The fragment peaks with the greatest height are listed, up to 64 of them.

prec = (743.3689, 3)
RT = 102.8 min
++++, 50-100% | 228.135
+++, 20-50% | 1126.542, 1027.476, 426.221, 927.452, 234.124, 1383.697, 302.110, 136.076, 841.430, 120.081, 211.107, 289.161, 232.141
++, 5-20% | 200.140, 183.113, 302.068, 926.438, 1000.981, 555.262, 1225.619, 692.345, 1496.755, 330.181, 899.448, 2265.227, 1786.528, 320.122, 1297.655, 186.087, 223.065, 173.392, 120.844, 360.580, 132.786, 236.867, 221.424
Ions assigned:
| m/z | ion |
|---|---|
| 120.08 | imm. F |
| 186.09 | internal GQ |
| 200.14 | a2 |
| 211.11 | b2-17 |
| 228.14 | b2 |
| 232.14 | y2 |
| 289.16 | y3 |
| 320.12 | internal FGD |
| 426.22 | y4 |
| 555.26 | y5 |
| 692.35 | y13^2 |
| 841.43 | y16^2 |
| 926.44 | y8 |
| 927.45 | y18^2 |
| 1000.98 | y19^2 |
| 1027.48 | y9 |
| 1126.54 | y10 |
| 1225.62 | y11 |
| 1383.70 | y13 |
| 1496.76 | y14 |
Interpretation: INFGDGQLSAVVTEELEHGGR
How sure: secure
Chemical formula: C95H150N28O34
Calculated mass: 2227.0869 Da
Mass error: -0.9 ppm
Share of listed intensity explained: 71%
Neutral mass: 2227.085 Da
Order taken from the database: I1-N2, G4-D5, G6-Q7, S9-A10, E14-L16, G20-R21

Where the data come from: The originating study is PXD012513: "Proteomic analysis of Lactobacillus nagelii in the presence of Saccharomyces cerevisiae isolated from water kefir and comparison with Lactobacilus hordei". Recorded for this sample: organism: Liquorilactobacillus hordei; strain: TMW 1.1822; material: whole culture cells; treatment: none (single culture); time: 10 hour; medium: water kefir medium. The proteins underwent trypsin digestion. Run on Q Exactive HF, fragmented with HCD.